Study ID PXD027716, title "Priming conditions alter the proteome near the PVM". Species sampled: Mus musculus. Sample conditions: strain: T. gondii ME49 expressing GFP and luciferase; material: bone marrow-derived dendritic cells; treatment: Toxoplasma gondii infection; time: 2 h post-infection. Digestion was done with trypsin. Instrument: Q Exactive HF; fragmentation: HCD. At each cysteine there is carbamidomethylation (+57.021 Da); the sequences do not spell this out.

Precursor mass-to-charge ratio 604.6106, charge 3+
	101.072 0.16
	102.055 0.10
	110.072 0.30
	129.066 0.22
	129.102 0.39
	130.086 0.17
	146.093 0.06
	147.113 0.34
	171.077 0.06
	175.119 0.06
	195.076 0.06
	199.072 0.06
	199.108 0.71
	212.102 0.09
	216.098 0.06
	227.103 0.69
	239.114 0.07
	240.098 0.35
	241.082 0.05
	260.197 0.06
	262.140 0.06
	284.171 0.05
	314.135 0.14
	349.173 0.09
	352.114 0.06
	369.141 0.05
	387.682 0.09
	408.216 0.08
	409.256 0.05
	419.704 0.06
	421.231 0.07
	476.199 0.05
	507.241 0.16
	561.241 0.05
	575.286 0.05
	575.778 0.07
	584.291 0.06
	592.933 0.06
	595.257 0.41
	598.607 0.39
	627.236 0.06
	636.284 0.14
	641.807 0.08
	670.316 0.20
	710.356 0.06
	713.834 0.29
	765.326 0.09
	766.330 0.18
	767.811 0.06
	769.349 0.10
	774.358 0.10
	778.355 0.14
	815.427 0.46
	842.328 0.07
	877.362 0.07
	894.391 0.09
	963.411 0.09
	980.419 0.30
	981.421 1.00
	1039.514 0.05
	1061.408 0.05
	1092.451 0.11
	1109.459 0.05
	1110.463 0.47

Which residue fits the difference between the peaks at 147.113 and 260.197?
They sit 113.084 apart, and that matches leucine or isoleucine (L/I) (residue mass 113.084).

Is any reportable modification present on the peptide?
Negative.

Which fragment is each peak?
147.11,y1
260.20,y2
815.43,y7
408.22,y7(2+)
1039.51,y9
584.29,y10(2+)
641.81,y11(2+)
670.32,y12(2+)
713.83,y13(2+)
778.36,y14(2+)
129.10,y1-H2O
130.09,y1-NH3
575.29,y10-H2O(2+)
575.78,y10-NH3(2+)
769.35,y14-H2O(2+)
239.11,b2-H2O
240.10,b2-NH3
369.14,b3-NH3
627.24,b6-H2O
842.33,b8-H2O
767.81,b14-H2O(2+)
101.07,a1
598.61,parent-H2O(3+)
102.06,immonium E
110.07,immonium H

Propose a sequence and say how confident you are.
1. QQESGDQSHPDSQQLK | 99%

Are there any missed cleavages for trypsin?
It has none.

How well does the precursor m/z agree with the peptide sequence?
That is an error of +1.0 ppm, since the calculated m/z is 604.6100.

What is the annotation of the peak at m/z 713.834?
m/z 713.834 = y13(2+); the last 13 residues (SGDQSHPDSQQLK), charge 2+.

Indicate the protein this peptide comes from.
Kinesin-like protein KIF15 (Kif15, Q6P9L6), residues 1228 to 1243.